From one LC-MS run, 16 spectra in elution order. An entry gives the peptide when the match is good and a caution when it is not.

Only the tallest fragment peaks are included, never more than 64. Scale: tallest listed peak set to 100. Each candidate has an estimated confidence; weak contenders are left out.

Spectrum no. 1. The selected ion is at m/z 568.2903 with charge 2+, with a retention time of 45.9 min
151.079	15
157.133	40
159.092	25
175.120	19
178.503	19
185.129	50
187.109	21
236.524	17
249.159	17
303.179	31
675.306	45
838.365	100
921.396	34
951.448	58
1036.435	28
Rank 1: AIIYNE[Carbamidomethyl]EAR - doubtful, 35% / AIIYNEE[Carbamidomethyl]AR - doubtful, 35%
Annotated peaks, taking the likeliest candidate:
* 838.365 = y(6)
* 951.448 = y(7)
* 185.129 = b(2)
* 675.306 = y(5)
* 157.133 = a(2)
* 175.120 = y(1)

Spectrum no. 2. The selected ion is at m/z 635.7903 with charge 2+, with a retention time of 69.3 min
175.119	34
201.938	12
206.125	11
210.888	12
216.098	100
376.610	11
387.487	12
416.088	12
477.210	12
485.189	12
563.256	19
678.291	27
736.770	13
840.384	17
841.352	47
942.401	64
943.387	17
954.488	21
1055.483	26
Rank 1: TNITYN[Deamidated]C[Carbamidomethyl]LDR - confident, 99%
Residues the ladder does not order: T1-N2, C7-D9
Annotated peaks:
* 216.098 = b(2)
* 942.401 = y(7)
* 841.352 = y(6)
* 175.119 = y(1)
* 678.291 = y(5)
* 1055.483 = y(8)
* 563.256 = y(4)

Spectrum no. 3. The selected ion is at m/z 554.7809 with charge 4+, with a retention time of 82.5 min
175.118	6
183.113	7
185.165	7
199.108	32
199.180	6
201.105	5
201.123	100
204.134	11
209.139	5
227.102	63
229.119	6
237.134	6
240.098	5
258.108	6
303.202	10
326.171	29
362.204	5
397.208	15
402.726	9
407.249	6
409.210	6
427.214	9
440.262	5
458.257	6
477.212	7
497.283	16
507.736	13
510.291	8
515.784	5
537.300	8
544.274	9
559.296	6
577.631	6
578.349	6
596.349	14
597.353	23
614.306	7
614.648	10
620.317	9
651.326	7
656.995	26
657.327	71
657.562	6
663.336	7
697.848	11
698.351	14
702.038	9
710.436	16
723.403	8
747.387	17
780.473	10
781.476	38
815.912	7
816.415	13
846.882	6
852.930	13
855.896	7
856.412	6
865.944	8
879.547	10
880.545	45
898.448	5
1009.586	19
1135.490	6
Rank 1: DLQEVHVNYSPTRDEATLK at M+1 - fairly confident, 85%
Residues the ladder does not order: D1-L2, E4-V5, N8-Y9, P11-K19
Annotated peaks:
* 201.123 = a(2)
* 747.387 = y(13)^2
* 698.351 = y(12)^2 iso1
* 816.415 = y(14)^2 iso1
* 697.848 = y(12)^2
* 544.274 = y(14)^3
* 620.317 = y(16)^3
* 815.912 = y(14)^2
* 559.296 = y(10)^2
* 229.119 = b(2)
* 515.784 = y(9)^2

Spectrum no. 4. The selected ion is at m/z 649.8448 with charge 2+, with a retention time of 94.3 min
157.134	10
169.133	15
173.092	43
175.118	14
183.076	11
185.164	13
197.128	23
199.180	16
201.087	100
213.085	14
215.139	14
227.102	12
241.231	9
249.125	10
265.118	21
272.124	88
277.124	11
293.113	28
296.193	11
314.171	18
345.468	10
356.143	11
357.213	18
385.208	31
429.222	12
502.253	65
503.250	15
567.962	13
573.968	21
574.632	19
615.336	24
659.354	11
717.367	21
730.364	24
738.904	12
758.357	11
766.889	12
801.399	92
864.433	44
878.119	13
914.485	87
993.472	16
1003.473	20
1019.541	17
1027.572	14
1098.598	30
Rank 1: AEALIADLPEEK - confident, 99%
Residues the ladder does not order: A1-E2, P9-K12
Annotated peaks:
* 201.087 = b(2)
* 801.399 = y(7)
* 272.124 = b(3)
* 914.485 = y(8)
* 502.253 = y(4)
* 173.092 = a(2)
* 385.208 = b(4)
* 1098.598 = y(10)
* 615.336 = y(5)
* 730.364 = y(6)
* 314.171 = int. EAL
* 357.213 = a(4)
* 1027.572 = y(9)
* 227.102 = int. PE
* 183.076 = b(2)-H2O
* 356.143 = int. PEE

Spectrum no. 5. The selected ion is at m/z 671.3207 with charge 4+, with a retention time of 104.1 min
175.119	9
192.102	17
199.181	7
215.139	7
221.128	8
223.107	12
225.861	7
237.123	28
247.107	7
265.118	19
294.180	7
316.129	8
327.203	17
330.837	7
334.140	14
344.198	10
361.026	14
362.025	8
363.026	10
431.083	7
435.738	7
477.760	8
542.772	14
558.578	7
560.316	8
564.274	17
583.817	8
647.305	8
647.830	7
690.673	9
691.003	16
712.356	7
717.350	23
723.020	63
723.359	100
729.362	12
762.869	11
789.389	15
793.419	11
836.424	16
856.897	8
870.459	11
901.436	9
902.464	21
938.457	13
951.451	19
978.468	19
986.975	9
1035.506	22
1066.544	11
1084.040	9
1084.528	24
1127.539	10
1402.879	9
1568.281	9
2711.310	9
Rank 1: YTSYPPATEFTEEVKEDEYVKR at M+1 - confident, 99%
Residues the ladder does not order: Y1-T2, S3-Y4, T8-E9, E13-V14, E16-K21
Annotated peaks:
* 723.359 = y(18)^3 iso1
* 723.020 = y(18)^3
* 237.123 = a(2)
* 1035.506 = y(17)^2
* 265.118 = b(2)
* 951.451 = y(15)^2
* 978.468 = y(16)-NH3^2
* 691.003 = y(17)^3 iso1
* 836.424 = y(13)^2
* 334.140 = b(3)-H2O
* 938.457 = y(7)
* 762.869 = y(12)^2
* 1066.544 = y(8)
* 690.673 = y(17)^3
* 986.975 = y(16)^2
* 175.119 = y(1)
* 1084.040 = y(18)^2
* 647.305 = int. PATEFT
* 647.830 = y(10)^2
* 712.356 = y(11)^2
* 247.107 = b(2)-H2O

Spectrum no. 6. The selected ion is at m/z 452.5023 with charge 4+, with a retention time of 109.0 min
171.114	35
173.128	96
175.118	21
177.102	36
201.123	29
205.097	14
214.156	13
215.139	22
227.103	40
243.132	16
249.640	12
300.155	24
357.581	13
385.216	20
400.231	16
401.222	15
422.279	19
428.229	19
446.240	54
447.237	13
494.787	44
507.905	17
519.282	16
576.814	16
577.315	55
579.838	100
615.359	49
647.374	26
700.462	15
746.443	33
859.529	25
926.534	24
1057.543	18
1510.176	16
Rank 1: QLGFMAGIELVKDKEK at M+1 - confident, 99%
Residues the ladder does not order: Q1-F4, G7-I8, D13-K16
Annotated peaks:
* 579.838 = y(10)^2
* 446.240 = b(4)
* 615.359 = y(11)^2
* 494.787 = y(8)^2
* 746.443 = y(6)
* 647.374 = y(5)
* 859.529 = y(7)
* 300.155 = int. GIE
* 428.229 = b(4)-H2O
* 519.282 = y(4)
* 214.156 = a(2)

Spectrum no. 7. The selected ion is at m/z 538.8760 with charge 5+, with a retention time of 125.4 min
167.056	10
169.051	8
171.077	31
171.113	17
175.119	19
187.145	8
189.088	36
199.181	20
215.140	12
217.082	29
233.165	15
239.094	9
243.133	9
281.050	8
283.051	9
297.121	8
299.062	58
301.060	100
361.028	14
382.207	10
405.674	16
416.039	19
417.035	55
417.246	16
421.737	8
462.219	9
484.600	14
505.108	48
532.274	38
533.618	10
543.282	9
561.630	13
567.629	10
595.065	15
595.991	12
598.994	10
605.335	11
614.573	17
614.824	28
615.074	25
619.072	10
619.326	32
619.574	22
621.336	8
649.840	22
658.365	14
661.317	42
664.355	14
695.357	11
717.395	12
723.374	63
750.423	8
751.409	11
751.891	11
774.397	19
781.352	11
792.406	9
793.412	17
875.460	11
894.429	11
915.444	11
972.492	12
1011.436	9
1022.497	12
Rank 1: TDPPSHDFELVHTKLPTLEDLER at M+1 - fairly confident, 90%
Residues the ladder does not order: T1-D2, P3-V11, H12-L15, L21-E22
Annotated peaks:
* 661.317 = y(5)
* 532.274 = y(4)
* 189.088 = a(2)
* 217.082 = b(2)
* 774.397 = y(6)
* 175.119 = y(1)
* 417.246 = y(3)
* 484.600 = y(12)^3
* 717.395 = y(12)-H2O^2
* 972.492 = y(8)
* 875.460 = y(7)

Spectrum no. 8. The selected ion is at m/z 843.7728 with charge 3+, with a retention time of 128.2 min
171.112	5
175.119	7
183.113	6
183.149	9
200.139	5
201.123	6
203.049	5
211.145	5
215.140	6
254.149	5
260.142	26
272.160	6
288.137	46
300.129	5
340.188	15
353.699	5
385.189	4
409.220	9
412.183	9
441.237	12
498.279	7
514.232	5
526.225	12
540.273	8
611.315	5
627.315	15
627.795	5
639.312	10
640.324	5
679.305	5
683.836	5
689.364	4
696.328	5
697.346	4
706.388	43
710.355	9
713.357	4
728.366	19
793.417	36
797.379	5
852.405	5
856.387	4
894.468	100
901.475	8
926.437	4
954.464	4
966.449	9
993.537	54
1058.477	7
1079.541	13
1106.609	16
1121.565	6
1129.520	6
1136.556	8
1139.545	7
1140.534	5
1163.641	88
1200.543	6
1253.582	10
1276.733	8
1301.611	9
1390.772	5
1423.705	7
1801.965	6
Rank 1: IC[Propionamide]PIETPEGQNIGLVTSPTVYAR - leaning, 75%
Annotated peaks:
* 894.468 = y(8)
* 1163.641 = y(11)
* 993.537 = y(9)
* 288.137 = b(2)
* 706.388 = y(6)
* 793.417 = y(7)
* 260.142 = a(2)
* 728.366 = b(6)
* 1106.609 = y(10)
* 627.315 = b(5)
* 340.188 = int. PIE
* 441.237 = int. PIET
* 526.225 = int. PEGQN
* 1253.582 = b(11)
* 639.312 = int. PEGQNI
* 409.220 = y(3)
* 412.183 = int. PEGQ
* 710.355 = b(6)-H2O
* 183.149 = int. PI-CO
* 1276.733 = y(12)
* 901.475 = y(17)^2
* 175.119 = y(1)
* 1139.545 = b(10)
* 498.279 = b(4)
* 1423.705 = b(13)
* 183.113 = int. VT-H2O
* 201.123 = int. VT
* 1801.965 = y(17)
* 1390.772 = y(13)
* 514.232 = int. C[Propionamide]PIE
* 353.699 = y(6)^2
* 211.145 = int. PI
* 171.112 = int. IG
* 300.129 = int. GQN
* 385.189 = b(3)
* 689.364 = y(6)-NH3
* 954.464 = b(8)

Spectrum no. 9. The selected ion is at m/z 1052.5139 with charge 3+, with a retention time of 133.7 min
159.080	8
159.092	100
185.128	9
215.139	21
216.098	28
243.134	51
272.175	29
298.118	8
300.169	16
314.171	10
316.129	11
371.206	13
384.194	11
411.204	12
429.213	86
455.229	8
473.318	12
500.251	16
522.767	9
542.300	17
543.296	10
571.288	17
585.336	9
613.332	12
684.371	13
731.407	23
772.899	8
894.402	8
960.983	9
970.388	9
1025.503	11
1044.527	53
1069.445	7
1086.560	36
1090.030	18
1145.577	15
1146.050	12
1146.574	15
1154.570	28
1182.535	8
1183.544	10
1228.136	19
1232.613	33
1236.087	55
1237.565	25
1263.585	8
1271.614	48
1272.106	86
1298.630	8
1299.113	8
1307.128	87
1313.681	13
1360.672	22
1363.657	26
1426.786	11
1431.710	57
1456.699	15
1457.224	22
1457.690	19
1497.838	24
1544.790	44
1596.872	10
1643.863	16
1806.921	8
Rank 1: IEWLAAYEEENYVIAQSTPTDEEGRLK at M+1 - confident, 99%
Residues the ladder does not order: I1-E2, P19-D21, G24-K27
Annotated peaks:
* 159.092 = imm. W
* 1307.128 = y(23)^2
* 429.213 = b(3)
* 1272.106 = y(22)^2 iso1
* 1431.710 = y(13)
* 1236.087 = y(21)^2
* 1044.527 = y(9)
* 243.134 = b(2)
* 1271.614 = y(22)^2
* 1544.790 = y(14)
* 1232.613 = y(11)
* 272.175 = int. WL-CO
* 216.098 = int. QS
* 1154.570 = y(20)^2
* 1363.657 = y(24)^2
* 731.407 = y(6)
* 1360.672 = y(12)
* 215.139 = a(2)
* 1090.030 = y(19)^2
* 542.300 = b(4)
* 300.169 = int. WL
* 500.251 = int. EWLA
* 1643.863 = y(15)
* 1146.574 = y(10) iso1
* 1456.699 = y(25)^2
* 1145.577 = y(10)
* 371.206 = int. WLA
* 684.371 = b(6)
* 613.332 = b(5)
* 411.204 = b(3)-H2O
* 473.318 = y(4)
* 1146.050 = y(20)-NH3^2
* 316.129 = int. EW
* 1025.503 = y(18)^2
* 960.983 = y(17)^2
* 522.767 = y(9)^2
* 185.128 = int. LA
* 585.336 = y(5)-NH3
* 298.118 = int. EW-H2O
* 1806.921 = y(16)
* 772.899 = y(14)^2

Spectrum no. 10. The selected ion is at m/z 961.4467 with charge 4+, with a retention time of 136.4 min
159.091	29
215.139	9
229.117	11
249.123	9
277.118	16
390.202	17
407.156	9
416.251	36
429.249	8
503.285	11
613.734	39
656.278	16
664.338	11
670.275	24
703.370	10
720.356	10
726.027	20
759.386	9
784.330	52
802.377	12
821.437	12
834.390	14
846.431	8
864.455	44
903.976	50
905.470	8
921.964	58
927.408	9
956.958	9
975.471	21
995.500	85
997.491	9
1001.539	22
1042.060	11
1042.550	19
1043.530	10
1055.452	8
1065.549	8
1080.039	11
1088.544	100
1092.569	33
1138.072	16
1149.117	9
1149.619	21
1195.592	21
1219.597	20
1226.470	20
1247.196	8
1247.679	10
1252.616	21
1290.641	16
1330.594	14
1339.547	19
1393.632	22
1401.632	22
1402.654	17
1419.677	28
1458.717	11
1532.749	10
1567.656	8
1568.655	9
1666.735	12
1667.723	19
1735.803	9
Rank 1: C[Carbamidomethyl]GGDSFTKEEDILDVWFDSGC[Carbamidomethyl]SHAAVIRPLGFQK at M+1 - tentative, 60%
Annotated peaks:
* 1088.544 = y(19)^2
* 995.500 = y(18)^2
* 921.964 = y(17)^2
* 784.330 = b(14)^2
* 864.455 = y(16)^2
* 613.734 = b(11)^2
* 159.091 = imm. W
* 670.275 = b(12)^2
* 1195.592 = y(21)^2
* 1226.470 = b(11)
* 726.027 = y(19)^3
* 1339.547 = b(12)
* 1138.072 = y(20)^2
* 1666.735 = b(15)
* 1080.039 = y(19)-NH3^2
* 229.117 = int. DI
* 956.958 = prec-NH3^4
* 407.156 = int. GDSF
* 249.123 = int. FT
* 1568.655 = b(14) iso1
* 1567.656 = b(14)

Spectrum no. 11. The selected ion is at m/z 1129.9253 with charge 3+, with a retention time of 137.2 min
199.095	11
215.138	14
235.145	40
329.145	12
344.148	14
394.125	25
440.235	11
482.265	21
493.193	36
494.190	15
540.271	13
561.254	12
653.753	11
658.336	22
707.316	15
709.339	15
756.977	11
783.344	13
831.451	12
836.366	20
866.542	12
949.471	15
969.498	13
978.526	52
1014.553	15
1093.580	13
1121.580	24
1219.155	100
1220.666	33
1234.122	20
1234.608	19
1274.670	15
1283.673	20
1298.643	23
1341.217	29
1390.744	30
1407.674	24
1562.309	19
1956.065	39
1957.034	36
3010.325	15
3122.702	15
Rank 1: VYDDITLEPVDVAPPIKDLVVEHEFIYEK at M+2 - fairly confident, 90%
Residues the ladder does not order: V1-Y2, T6-L7, P9-A13, P14-K29
Annotated peaks:
* 1219.155 = y(21)^2
* 978.526 = y(16)^2
* 235.145 = a(2)
* 493.193 = b(4)
* 1390.744 = y(24)^2
* 394.125 = int. YDD
* 1283.673 = y(22)^2
* 1562.309 = y(27)^2
* 1274.670 = y(22)-H2O^2

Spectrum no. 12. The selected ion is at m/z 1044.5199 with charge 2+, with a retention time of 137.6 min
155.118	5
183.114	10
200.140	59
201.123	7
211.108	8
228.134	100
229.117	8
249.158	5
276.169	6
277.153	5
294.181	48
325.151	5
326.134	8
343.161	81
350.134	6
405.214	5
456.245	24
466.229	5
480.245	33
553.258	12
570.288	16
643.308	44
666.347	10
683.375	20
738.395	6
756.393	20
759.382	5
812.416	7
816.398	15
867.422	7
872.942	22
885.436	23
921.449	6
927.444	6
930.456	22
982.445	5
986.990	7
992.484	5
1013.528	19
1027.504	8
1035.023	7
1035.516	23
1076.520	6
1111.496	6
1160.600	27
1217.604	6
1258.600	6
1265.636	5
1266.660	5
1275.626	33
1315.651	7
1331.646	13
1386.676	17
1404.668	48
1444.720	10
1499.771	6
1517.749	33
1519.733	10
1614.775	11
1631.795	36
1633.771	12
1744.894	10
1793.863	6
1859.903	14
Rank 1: NLDLNLEDFKEIYGEFK at M+1 - confident, 99%
Residues the ladder does not order: G14-E15, F16-K17
Annotated peaks:
* 228.134 = b(2)
* 343.161 = b(3)
* 200.140 = a(2)
* 294.181 = y(2)
* 1404.668 = y(11)
* 643.308 = y(5)
* 1631.795 = y(13)
* 1275.626 = y(10)
* 480.245 = y(4)
* 1517.749 = y(12)
* 1160.600 = y(9)
* 456.245 = b(4)
* 885.436 = y(7)
* 1035.516 = prec-NH3^2
* 930.456 = y(15)^2
* 872.942 = y(14)^2
* 683.375 = b(6)
* 756.393 = y(6)
* 1013.528 = y(8)
* 570.288 = b(5)
* 816.398 = y(13)^2
* 1859.903 = y(15)
* 1331.646 = b(11)
* 553.258 = b(5)-NH3
* 1614.775 = y(13)-NH3
* 1444.720 = b(12)
* 1744.894 = y(14)
* 666.347 = b(6)-NH3
* 211.108 = b(2)-NH3
* 229.117 = int. LD
* 326.134 = b(3)-NH3
* 201.123 = int. LD-CO
* 812.416 = b(7)
* 986.990 = y(16)^2
* 867.422 = y(7)-H2O
* 1035.023 = prec-H2O^2
* 276.169 = y(2)-H2O
* 1793.863 = b(15)
* 927.444 = b(8)
* 921.449 = y(15)-H2O^2
* 1258.600 = y(10)-NH3
* 350.134 = int. YGE
* 759.382 = y(12)^2
* 405.214 = y(3)-H2O
* 277.153 = y(2)-NH3
* 325.151 = b(3)-H2O

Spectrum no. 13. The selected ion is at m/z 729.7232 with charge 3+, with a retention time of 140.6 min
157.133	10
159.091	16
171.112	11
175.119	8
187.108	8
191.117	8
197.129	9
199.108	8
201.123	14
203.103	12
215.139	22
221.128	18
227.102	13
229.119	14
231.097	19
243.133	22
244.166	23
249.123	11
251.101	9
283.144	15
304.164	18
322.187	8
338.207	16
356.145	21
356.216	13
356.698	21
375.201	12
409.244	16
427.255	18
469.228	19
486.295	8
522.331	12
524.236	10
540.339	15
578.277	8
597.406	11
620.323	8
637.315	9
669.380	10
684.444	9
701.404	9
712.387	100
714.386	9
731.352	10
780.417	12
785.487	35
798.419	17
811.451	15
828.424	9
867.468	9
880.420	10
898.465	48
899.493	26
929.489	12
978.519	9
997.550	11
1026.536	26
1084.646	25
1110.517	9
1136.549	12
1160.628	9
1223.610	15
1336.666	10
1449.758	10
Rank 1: ELLAIEELDYVSVPEELPK at M+1 - confident, 99%
Residues the ladder does not order: E1-L2, L8-D9, V11-S12, P14-E15, E16-L17, P18-K19
Annotated peaks:
* 712.387 = y(6)
* 1026.536 = b(9)
* 244.166 = y(2)
* 243.133 = b(2)
* 215.139 = a(2)
* 356.698 = y(6)^2
* 356.145 = int. PEE
* 469.228 = int. PEEL
* 427.255 = b(4)
* 798.419 = b(7)
* 338.207 = b(3)-H2O
* 409.244 = b(4)-H2O
* 540.339 = b(5)
* 811.451 = y(7)
* 356.216 = b(3)
* 780.417 = b(7)-H2O
* 522.331 = b(5)-H2O
* 997.550 = y(9)
* 669.380 = b(6)
* 1160.628 = y(10)
* 486.295 = y(4)

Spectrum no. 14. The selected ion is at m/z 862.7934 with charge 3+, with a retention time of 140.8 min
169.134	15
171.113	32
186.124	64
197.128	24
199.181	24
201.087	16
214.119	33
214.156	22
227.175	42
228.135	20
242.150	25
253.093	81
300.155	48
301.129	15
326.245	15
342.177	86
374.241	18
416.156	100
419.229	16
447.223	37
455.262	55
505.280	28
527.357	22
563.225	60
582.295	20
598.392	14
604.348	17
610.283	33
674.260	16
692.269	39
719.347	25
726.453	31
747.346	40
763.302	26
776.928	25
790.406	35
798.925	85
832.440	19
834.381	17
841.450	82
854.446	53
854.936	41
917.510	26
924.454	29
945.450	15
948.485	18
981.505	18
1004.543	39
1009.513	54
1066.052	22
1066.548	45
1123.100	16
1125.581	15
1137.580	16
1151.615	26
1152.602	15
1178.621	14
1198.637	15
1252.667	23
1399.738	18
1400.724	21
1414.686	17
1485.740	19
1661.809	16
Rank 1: NVQLIGLSVDSNFSHIAWVMNIK at M+1 - fairly confident, 90%
Residues the ladder does not order: N1-V2, G6-L7, S8-V9, D10-F13, S14-W18, N21-K23
Annotated peaks:
* 342.177 = b(3)
* 186.124 = a(2)
* 455.262 = b(4)
* 1009.513 = y(18)^2
* 854.446 = b(16)-NH3^2
* 1066.548 = y(19)^2 iso1
* 214.119 = b(2)
* 924.454 = y(16)^2
* 505.280 = y(4)
* 1066.052 = y(19)^2
* 374.241 = y(3)
* 604.348 = y(5)
* 1661.809 = y(14)
* 1198.637 = y(10)

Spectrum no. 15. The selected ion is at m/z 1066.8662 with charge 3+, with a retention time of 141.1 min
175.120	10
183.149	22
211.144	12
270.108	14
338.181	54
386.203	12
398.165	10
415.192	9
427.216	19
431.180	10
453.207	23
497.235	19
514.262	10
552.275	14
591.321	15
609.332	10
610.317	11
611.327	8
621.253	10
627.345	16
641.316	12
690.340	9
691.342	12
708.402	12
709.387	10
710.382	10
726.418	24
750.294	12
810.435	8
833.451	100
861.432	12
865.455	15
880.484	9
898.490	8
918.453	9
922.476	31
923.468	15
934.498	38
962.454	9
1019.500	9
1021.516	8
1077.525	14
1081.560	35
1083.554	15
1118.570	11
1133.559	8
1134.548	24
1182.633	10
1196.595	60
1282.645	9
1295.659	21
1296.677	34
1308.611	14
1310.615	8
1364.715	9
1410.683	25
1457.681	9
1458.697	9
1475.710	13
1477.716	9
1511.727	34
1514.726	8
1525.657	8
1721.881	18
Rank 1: QGGTAVLVTAVM[Oxidation]SDEPITDVDFTPLAVDYR at M+2 - confident, 99%
Residues the ladder does not order: Q1-G3, T4-A5, T9-A10, V11-E15, P16-I17, P24-A26
Annotated peaks:
* 833.451 = y(7)
* 1196.595 = y(10)
* 338.181 = y(2)
* 934.498 = y(8)
* 1081.560 = y(9)
* 1511.727 = y(13)
* 1410.683 = y(12)
* 726.418 = b(8)
* 453.207 = y(3)
* 183.149 = int. PI-CO
* 1295.659 = y(11)
* 497.235 = b(6)-NH3
* 427.216 = int. PITD
* 1721.881 = y(15)
* 627.345 = b(7)
* 552.275 = y(4)
* 1475.710 = b(15)
* 211.144 = int. PI
* 708.402 = b(8)-H2O
* 641.316 = int. PITDVD
* 861.432 = y(15)^2
* 610.317 = b(7)-NH3
* 398.165 = b(5)-NH3
* 514.262 = b(6)
* 609.332 = b(7)-H2O
* 709.387 = b(8)-NH3
* 175.120 = y(1)
* 1477.716 = y(27)^2
* 880.484 = b(10)-H2O
* 1458.697 = b(15)-NH3
* 415.192 = b(5)
* 1457.681 = b(15)-H2O
* 898.490 = b(10)
* 810.435 = b(9)-NH3

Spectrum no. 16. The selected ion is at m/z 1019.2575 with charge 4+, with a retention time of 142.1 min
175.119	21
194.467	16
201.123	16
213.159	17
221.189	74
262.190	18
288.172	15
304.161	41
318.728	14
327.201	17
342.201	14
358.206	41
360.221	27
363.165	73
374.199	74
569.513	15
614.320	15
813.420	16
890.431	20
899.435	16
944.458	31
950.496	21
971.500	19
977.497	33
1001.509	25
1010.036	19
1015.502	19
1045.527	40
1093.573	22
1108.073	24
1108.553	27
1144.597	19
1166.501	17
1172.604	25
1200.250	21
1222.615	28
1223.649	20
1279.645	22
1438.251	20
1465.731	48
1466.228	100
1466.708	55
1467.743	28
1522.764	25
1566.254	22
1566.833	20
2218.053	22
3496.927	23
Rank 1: YAQIFDGFSIGSNDLTQLTLGLDRDSELVAHLYDER at M+2 - tentative, 55%
Annotated peaks:
* 1466.228 = y(26)^2 iso1
* 363.165 = b(3)
* 1465.731 = y(26)^2
* 304.161 = y(2)
* 977.497 = y(26)^3
* 944.458 = y(16)^2
* 1222.615 = y(21)^2
* 1108.073 = y(19)^2
* 175.119 = y(1)
* 342.201 = int. ELV

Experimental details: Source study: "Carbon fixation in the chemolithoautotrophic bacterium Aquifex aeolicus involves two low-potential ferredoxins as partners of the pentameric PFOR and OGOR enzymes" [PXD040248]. The sample was sourced from Aquifex aeolicus. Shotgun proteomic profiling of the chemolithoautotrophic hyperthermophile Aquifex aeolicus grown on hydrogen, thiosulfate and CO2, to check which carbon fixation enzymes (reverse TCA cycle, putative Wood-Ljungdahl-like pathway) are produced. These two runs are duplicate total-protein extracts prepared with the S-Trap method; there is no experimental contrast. Recorded for this sample: strain: VF5; material: cells; medium: SME mineral medium with H2/CO2 and thiosulfate; time: late exponential phase; extract: soluble fraction. Enzyme: trypsin. Peptides were fragmented with HCD and the spectra were recorded on Q Exactive.